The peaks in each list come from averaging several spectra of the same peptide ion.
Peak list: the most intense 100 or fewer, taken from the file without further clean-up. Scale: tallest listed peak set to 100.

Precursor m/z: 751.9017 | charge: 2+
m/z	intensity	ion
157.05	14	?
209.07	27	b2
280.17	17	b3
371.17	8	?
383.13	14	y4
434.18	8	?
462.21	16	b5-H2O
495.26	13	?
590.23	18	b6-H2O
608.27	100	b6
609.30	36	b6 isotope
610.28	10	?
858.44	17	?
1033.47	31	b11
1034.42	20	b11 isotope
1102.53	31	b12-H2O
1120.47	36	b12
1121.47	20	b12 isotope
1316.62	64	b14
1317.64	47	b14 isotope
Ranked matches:
#1 HAASLQPASGLSPVPA: 0.90
Calculated monoisotopic mass: 1501.7889 Da | Bonds covered: 6 of 15

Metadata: The biological material was derived from Zea mays. Fragmentation was carried out by HCD. Low-resolution MS/MS; allow 0.5 m/z on fragment masses.